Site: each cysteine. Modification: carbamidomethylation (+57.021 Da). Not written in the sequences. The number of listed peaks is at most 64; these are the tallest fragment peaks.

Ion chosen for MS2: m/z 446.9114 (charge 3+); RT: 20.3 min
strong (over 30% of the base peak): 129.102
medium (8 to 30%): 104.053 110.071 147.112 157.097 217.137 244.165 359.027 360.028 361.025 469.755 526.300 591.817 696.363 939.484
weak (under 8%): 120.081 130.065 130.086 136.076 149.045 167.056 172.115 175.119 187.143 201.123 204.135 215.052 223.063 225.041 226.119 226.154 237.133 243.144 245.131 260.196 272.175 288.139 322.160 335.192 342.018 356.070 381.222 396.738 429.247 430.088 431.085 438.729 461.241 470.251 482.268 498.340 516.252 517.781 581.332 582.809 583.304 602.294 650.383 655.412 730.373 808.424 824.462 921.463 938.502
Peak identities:
147.11  y1 +K
244.17  y2 +P
381.22  y3 +H
482.27  y4 +T
581.33  y5 +V
696.36  y6 +D
824.46  y7 +K
938.50  y8 +N
469.76  y8++
526.30  y9++ +L
591.82  y10++ +M
157.10  b2 +GV
288.14  b3 +M
130.09  y1-NH3
226.15  y2-H2O
921.46  y8-NH3
461.24  y8-NH3++
517.78  y9-NH3++
582.81  y10-H2O++
583.30  y10-NH3++
129.10  a2
201.12  internal VT
217.14  internal ML-CO
243.14  internal NK
245.13  internal ML
104.05  imm M
110.07  imm H
What it could be: {"GVMLNKDVTHPK": "very strong"}
Chemical formula: C58H99N17O17S; Monoisotopic mass: 1337.7126 Da; Explained intensity: 66%; Cleavages seen: 10 of 11; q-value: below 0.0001; Precursor neutral mass: 1337.712 Da; Stretches of unproven order: G1-V2

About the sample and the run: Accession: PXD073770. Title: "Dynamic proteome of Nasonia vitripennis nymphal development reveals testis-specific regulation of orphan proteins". The material is from Nasonia vitripennis. Proteolytic enzyme: trypsin. Acquired on Q Exactive HF.